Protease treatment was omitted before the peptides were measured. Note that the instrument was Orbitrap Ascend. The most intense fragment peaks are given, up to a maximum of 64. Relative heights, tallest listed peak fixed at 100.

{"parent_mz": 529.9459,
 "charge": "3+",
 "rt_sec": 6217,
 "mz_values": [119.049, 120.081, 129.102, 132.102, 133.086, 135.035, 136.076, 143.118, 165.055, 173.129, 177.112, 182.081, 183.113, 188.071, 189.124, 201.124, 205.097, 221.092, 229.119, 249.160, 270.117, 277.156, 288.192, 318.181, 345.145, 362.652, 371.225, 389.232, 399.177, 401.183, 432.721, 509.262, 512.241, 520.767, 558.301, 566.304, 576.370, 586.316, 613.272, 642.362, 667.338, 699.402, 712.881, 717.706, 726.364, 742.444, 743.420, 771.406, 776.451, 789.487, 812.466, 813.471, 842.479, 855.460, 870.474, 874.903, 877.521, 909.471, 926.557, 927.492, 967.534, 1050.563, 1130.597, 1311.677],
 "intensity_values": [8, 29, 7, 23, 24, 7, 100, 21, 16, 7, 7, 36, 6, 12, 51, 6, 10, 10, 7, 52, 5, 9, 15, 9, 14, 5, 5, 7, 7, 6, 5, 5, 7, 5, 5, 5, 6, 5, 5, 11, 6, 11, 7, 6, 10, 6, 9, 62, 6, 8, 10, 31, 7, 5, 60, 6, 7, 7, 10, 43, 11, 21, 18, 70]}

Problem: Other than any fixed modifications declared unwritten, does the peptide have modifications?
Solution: No, there is none to report.

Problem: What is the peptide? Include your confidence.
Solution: {"YIFNHVDIKIYY": "confident"}

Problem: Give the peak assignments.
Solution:
mz,ion
120.081,imm. F
136.076,imm. Y
182.081,y1
249.160,a2
277.156,b2
345.145,y2
399.177,internal FNH
586.316,y4
699.402,y5
712.881,y11 2+
1050.563,y8
1130.597,b9
1311.677,y10
Looks chimeric with: KLDWVEVGL (2+, m/z 529.80): y1 132.102, y2 189.124, y3 288.192, b5 642.362, b6 771.406, b7 870.474, b8 927.492